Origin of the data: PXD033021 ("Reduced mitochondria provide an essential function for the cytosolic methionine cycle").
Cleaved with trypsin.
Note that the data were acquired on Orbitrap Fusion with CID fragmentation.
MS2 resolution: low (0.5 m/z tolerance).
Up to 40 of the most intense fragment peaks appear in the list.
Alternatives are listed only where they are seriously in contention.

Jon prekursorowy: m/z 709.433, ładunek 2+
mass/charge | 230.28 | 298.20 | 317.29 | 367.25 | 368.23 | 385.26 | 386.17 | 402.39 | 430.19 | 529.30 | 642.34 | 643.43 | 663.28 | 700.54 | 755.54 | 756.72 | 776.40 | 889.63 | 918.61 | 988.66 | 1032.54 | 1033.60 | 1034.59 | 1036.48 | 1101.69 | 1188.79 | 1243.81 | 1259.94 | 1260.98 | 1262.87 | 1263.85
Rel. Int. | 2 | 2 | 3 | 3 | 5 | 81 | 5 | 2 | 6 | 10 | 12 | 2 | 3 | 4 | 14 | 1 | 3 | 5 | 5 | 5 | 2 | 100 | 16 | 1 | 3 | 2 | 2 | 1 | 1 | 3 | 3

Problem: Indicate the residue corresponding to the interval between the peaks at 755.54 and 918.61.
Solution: Observed 163.07, residue mass 163.06, matched to tyrosine (Y).

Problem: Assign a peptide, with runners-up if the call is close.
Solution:
#1 (tmt)-SIVLIYDPLR	99%

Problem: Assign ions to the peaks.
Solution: y3 = 385.26, y5 = 663.28, y6 = 776.40, y7 = 889.63, y8 = 988.66, y9 = 1101.69, b1 = 317.29, b2 = 430.19, b3 = 529.30, b4 = 642.34, b5 = 755.54, b6 = 918.61, b7 = 1033.60, b9 = 1243.81, y3-H2O = 367.25, y3-NH3 = 368.23, a2 = 402.39, precursor-H2O++ = 700.54, y3 iso1 = 386.17, b4 iso1 = 643.43, b5 iso1 = 756.72, b7 iso1 = 1034.59

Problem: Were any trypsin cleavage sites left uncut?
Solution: No.

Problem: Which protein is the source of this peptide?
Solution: Eukaryotic translation initiation factor 3 subunit H (PAPYR_3760, A0ABQ8ULH4), residues 135 to 144.